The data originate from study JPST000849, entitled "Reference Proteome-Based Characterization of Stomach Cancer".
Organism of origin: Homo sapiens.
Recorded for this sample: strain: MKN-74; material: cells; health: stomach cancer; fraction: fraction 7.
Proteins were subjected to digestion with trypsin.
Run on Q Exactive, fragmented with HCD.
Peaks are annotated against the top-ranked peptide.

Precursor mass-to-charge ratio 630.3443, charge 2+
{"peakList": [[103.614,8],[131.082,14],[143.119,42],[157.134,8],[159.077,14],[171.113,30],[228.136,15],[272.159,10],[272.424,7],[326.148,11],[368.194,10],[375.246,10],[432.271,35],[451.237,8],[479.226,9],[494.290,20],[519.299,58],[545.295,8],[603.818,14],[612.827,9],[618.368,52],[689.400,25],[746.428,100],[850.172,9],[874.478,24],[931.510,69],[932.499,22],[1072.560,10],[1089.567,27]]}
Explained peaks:
| m/z | ion |
|---|---|
| 375.246 | y3 +PPR(+6.02) |
| 432.271 | y4 +G |
| 519.299 | y5 +S |
| 618.368 | y6 +V |
| 689.400 | y7 +A |
| 746.428 | y8 +G |
| 874.478 | y9 +Q |
| 931.510 | y10 +G |
| 1089.567 | y12 +GT |
| 545.295 | y12²⁺ |
| 171.113 | b2 +GL |
| 228.136 | b3 +G |
| 1072.560 | y12-NH3 |
| 368.194 | b5-H2O |
| 143.119 | a2 |
| 131.082 | internal-GT-CO |
| 159.077 | internal-GT |
| 272.159 | internal-LGT |
Likeliest peptide: GLGTGQGAVSGPPR(+6.02)
Reliability: secure, 99%
Not ruled out: none in contention
Mods: a heavy SILAC label on R14; Formula: C46[13C]6H88N18O18; Calculated mass: 1258.6725 Da; Explained intensity: 82%; Bonds covered: 10 of 13; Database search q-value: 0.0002; Source protein: Menin (MEN1, O00255); Position in protein: 503-516; Species: Homo sapiens; Neutral mass: 1258.674 Da; Order taken from the database: G1-L2, P12-R14